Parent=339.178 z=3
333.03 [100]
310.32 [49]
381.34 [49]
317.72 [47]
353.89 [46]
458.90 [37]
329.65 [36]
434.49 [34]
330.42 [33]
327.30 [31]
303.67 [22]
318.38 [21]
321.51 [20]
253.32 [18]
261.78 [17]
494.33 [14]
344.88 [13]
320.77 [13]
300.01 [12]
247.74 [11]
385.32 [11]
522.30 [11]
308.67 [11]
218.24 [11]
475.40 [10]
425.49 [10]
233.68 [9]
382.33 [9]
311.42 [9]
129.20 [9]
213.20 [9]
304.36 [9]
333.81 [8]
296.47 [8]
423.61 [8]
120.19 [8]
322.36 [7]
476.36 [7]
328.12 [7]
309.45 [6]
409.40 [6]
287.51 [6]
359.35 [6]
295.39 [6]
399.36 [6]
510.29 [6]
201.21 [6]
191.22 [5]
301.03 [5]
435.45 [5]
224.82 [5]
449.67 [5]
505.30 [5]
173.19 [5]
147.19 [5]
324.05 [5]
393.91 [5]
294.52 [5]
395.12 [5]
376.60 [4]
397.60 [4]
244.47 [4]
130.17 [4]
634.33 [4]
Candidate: VVHASPDYK (confidence 0.99)
Mods: none | Formula: C46H70N12O14 | Monoisotopic mass: 1014.5134 Da | Measured neutral mass: 1014.512 Da
Labelled peaks: y1-H2O 129.20, y1 147.19, y3^2 213.20, b5^2 247.74, y4^2 261.78, b6^2 or y5-H2O^2 296.47, y2 310.32, b7-H2O^2 344.88, b7^2 353.89, y7^2 409.40, y8^2 458.90, b5 494.33, y4 522.30

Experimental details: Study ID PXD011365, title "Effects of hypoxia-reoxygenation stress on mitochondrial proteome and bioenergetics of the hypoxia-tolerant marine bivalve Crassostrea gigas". The sample was sourced from Magallana gigas. Experimental condition: material: gill mitochondria; extract: phosphoprotein-enriched mitochondrial proteins. Proteins were subjected to digestion with trypsin. Expect fragment mass errors of up to 0.5 m/z.